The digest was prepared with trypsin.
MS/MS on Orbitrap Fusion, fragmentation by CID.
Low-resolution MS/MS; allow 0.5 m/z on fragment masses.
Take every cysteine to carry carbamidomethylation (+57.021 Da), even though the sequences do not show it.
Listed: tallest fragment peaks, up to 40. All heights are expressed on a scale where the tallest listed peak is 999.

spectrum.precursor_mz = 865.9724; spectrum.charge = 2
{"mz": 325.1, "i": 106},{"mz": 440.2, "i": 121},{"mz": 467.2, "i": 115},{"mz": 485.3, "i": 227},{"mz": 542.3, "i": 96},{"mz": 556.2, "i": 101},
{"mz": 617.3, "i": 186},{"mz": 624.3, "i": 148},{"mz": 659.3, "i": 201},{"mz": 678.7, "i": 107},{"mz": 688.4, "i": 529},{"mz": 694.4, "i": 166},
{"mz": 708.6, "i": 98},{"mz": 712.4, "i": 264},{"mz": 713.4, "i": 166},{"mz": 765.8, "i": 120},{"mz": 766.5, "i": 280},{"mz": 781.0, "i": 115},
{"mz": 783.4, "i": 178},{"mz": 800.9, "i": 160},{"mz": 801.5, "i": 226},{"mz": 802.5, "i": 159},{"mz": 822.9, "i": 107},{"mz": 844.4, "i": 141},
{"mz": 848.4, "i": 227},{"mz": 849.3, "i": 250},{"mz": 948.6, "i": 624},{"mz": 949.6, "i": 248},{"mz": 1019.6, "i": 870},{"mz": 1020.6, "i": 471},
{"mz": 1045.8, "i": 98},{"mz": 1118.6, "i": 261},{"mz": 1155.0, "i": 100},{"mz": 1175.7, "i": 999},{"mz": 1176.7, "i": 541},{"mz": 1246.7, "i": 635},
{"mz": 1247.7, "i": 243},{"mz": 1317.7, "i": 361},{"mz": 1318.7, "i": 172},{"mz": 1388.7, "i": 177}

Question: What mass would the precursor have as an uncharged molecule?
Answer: 1729.930 Da = 2 × (m/z − 1.00728).

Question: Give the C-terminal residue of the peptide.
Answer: Arginine (R).

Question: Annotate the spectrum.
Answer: [(325.1, "b4-H2O+"), (467.2, "b6-H2O+"), (485.3, "b6+"), (556.2, "b7+"), (617.3, "y5+"), (624.3, "y12++"), (659.3, "y13++"), (688.4, "y6+"), (694.4, "b9-H2O+"), (712.4, "b9+"), (783.4, "b10+"), (801.5, "y7+"), (948.6, "y8+"), (949.6, "y8+ iso1"), (1019.6, "y9+"), (1020.6, "y9+ iso1"), (1118.6, "y10+"), (1175.7, "y11+"), (1176.7, "y11+ iso1"), (1246.7, "y12+"), (1247.7, "y12+ iso1"), (1317.7, "y13+"), (1318.7, "y13+ iso1"), (1388.7, "y14+")]

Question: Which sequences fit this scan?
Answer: AEAAAAAGVAFLAENAKR, firm

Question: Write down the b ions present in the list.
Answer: b6, b7, b9 and b10.

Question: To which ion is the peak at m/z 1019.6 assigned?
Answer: m/z 1019.6, ion y9+, the last 9 residues (AFLAENAKR), charge 1+.